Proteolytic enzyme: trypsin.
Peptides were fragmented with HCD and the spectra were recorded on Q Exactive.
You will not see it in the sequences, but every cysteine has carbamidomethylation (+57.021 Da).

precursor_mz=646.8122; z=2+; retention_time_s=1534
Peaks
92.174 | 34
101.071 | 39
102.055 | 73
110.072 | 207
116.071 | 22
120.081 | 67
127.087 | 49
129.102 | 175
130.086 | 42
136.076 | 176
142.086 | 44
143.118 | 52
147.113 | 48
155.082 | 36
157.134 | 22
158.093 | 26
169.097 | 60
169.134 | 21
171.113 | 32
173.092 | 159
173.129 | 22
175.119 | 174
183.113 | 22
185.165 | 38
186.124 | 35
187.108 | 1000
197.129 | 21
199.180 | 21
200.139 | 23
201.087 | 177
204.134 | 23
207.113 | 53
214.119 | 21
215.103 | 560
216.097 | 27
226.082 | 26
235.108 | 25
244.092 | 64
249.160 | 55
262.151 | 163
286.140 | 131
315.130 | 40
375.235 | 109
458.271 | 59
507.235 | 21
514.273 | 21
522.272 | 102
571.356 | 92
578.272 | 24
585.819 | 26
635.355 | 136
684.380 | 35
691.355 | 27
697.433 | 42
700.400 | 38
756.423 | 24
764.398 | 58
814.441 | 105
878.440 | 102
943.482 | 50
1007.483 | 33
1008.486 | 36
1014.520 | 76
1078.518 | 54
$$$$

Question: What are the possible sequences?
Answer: DVAENELM(ox)ISR - 99%

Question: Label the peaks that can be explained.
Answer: 102.055 (immonium E), 143.118 (int VA-CO), 158.093 (y1-NH3), 171.113 (int VA), 173.092 (int AE-CO), 175.119 (y1), 187.108 (a2), 201.087 (int AE), 215.103 (b2), 216.097 (int EN-CO), 226.082 (int EN-H2O), 244.092 (int EN), 262.151 (y2), 286.140 (b3), 315.130 (int AEN), 375.235 (y3), 458.271 (y4-CH4SO), 522.272 (y4), 571.356 (y5-CH4SO), 635.355 (y5), 700.400 (y6-CH4SO), 764.398 (y6), 814.441 (y7-CH4SO), 878.440 (y7), 943.482 (y8-CH4SO), 1007.483 (y8), 1008.486 (y8 M+1), 1014.520 (y9-CH4SO), 1078.518 (y9)